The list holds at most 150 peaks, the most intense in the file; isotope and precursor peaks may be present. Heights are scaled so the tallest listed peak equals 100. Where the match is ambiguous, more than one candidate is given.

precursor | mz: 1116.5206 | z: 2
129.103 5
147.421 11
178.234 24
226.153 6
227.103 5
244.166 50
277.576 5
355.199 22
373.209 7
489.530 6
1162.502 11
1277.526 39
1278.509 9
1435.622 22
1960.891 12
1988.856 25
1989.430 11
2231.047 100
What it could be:
- TDVDMDRTEVN[+0.9840]GTPEVVEPK: 90%
Molecular formula: C92H150N24O38S
Neutral mass: 2231.027 Da
Order not shown by the fragments: T1-V10, G12-T13, P14-V17, P19-K20
Fragment assignments: y1-H2O 129.103 | y2-H2O 226.153 | int. PE 227.103 | y2 244.166 | y3-H2O 355.199 | y3 373.209 | b10 1162.502 | b11 1277.526 | b13 1435.622 | a18 1960.891 | b18 1988.856

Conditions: Organisms in this study: Spodoptera frugiperda and Trichoplusia ni. The sample: strain: High Five; material: cells; extract: tryptic peptides, high pH reversed-phase prefractionated; method: MaxQuant Andromeda peak list, HCD FTMS. Proteins were proteolysed with trypsin. These are deconvoluted peaks, so an ion of higher charge, the precursor included, can appear at its 1+ m/z.